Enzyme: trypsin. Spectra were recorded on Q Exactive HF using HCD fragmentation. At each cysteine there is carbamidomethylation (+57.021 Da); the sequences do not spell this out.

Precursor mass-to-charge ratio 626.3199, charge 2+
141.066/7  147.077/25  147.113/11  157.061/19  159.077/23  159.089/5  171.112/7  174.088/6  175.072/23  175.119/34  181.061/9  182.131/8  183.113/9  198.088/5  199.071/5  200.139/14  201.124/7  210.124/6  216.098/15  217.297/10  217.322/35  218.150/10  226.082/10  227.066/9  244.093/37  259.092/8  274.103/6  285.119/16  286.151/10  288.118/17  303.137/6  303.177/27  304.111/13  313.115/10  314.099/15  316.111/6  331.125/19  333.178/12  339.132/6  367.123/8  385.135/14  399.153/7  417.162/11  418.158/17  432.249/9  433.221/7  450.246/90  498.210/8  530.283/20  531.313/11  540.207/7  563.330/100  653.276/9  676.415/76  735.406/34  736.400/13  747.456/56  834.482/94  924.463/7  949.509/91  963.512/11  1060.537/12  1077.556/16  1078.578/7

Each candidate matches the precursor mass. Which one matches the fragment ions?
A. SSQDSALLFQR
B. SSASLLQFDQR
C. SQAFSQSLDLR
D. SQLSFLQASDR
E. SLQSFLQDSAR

Answer A: SSQDSALLFQR.

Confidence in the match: confident, 99%
Labelled peaks: {"175.119": "y1", "303.177": "y2", "450.246": "y3", "563.330": "y4", "676.415": "y5", "747.456": "y6", "834.482": "y7", "949.509": "y8", "1077.556": "y9", "175.072": "b2", "418.158": "b4", "286.151": "y2-17", "433.221": "y3-17", "1060.537": "y9-17", "530.283": "y9-18^2", "157.061": "b2-18", "285.119": "b3-18", "147.077": "a2", "141.066": "int. SA-18", "159.077": "int. SA", "198.088": "int. SQ-18", "216.098": "int. SQ", "244.093": "int. QD", "274.103": "int. DSA", "313.115": "int. SQD-18", "331.125": "int. SQD"}